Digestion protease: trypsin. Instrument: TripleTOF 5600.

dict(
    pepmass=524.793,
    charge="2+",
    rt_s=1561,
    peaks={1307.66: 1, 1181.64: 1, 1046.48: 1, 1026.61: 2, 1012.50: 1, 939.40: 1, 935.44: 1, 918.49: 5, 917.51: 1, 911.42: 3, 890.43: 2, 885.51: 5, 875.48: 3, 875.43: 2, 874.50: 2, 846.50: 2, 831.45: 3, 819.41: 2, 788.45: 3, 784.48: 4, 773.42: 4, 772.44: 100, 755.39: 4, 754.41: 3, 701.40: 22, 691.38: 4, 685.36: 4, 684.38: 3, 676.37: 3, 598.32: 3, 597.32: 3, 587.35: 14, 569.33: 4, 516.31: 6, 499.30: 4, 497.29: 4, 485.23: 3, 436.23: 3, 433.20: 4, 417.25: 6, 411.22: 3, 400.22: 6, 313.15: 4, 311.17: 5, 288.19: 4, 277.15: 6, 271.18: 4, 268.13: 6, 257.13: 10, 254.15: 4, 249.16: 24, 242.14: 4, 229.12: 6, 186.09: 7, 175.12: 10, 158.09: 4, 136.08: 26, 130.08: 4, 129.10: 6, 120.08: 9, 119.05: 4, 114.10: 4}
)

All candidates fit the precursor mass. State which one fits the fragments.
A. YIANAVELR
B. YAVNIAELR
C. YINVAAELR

A fits best. In terms of matched b and y ions, the counts are 7 for A, 3 for B and 4 for C.

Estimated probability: 0.99
Interpreted peaks:
imm(Y): 136.08
y1-NH3: 158.09
y1: 175.12
internal VE: 229.12
a2: 249.16
internal ANA: 257.13
y2-NH3: 271.18
y3-NH3: 400.22
y3: 417.25
y4-NH3: 499.30
y4: 516.31
y5-H2O: 569.33
y5: 587.35
y6-NH3: 684.38
y6: 701.40
y7-H2O: 754.41
y7-NH3: 755.39
y7: 772.44
y8: 885.51